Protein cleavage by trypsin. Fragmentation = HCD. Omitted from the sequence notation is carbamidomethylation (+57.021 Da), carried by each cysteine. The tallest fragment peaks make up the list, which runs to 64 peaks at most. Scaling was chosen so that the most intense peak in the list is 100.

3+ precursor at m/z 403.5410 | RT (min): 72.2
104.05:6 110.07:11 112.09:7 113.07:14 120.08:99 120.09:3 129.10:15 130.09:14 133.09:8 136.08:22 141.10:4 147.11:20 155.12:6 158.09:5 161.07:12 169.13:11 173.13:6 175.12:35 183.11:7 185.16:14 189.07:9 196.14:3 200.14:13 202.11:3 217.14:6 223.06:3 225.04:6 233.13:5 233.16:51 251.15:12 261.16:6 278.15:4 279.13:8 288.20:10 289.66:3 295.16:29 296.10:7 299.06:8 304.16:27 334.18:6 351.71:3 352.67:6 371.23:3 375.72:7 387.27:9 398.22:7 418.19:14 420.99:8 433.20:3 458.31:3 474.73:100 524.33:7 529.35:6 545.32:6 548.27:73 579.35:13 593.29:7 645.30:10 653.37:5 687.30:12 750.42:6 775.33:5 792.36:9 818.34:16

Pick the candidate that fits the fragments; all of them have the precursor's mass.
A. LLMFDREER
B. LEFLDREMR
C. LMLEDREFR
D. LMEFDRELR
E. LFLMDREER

Choice E (LFLMDREER).

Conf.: 99%
Annotated peaks: 474.73 -> y7 2+, 120.08 -> imm(F), 548.27 -> y8 2+, 233.16 -> a2, 175.12 -> y1, 295.16 -> y4 2+, 304.16 -> y2, 818.34 -> y6-NH3, 418.19 -> y6 2+, 687.30 -> y5-NH3, 112.09 -> imm(R-NH3), 261.16 -> b2, 104.05 -> imm(M), 352.67 -> y5 2+, 158.09 -> y1-NH3, 433.20 -> y3